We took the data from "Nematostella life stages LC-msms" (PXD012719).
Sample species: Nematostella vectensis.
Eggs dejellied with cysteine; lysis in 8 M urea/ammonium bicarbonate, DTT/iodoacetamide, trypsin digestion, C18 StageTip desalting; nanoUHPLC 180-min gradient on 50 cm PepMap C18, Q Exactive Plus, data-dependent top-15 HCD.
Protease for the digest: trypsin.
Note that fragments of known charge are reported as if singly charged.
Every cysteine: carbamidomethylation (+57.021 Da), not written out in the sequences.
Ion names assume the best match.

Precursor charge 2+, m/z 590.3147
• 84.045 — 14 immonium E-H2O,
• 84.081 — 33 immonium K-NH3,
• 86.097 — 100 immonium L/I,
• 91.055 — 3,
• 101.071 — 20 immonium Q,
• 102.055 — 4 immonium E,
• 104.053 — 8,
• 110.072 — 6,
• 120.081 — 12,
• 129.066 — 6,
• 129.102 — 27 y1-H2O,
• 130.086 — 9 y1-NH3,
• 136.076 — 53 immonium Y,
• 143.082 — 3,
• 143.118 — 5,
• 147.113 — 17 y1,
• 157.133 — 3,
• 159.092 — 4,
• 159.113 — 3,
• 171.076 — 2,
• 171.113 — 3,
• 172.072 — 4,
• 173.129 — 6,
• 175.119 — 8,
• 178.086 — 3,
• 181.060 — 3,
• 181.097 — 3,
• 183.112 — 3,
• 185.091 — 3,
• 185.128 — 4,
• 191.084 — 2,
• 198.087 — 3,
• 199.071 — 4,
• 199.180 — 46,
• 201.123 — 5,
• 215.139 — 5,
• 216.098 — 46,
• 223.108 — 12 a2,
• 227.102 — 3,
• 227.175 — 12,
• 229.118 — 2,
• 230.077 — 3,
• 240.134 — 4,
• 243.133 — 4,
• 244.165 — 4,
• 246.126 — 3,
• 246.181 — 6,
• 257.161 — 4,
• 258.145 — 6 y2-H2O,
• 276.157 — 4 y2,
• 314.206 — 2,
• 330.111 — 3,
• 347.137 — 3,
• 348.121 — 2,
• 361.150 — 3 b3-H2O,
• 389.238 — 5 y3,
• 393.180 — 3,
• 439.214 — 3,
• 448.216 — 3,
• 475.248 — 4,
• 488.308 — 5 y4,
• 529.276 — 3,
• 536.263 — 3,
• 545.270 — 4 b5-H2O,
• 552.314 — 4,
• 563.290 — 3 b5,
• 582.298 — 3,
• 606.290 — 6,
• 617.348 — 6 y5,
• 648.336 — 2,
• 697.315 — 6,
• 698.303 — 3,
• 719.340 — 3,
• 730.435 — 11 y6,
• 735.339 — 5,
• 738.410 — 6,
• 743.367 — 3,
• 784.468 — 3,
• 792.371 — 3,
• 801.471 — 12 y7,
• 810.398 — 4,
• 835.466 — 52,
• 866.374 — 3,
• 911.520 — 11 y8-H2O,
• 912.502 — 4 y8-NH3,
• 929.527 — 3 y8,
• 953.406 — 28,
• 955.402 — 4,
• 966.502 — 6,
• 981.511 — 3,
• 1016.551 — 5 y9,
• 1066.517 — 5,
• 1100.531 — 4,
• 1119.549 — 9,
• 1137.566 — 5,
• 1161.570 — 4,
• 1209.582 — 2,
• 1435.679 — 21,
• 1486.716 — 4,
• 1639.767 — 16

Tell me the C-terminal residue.
Lysine (K)

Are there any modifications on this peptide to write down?
No, none to report.

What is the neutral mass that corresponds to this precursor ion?
The m/z less the proton mass (1.00728), all multiplied by 2, is 1178.615 Da.

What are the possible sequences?
1. YSQALEVLEK - 99%

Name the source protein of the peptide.
Nuclear autoantigenic sperm protein (NEMVEDRAFT_v1g245662, A7SJG6), residues 297 to 306.

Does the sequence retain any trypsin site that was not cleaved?
None.

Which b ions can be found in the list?
b5.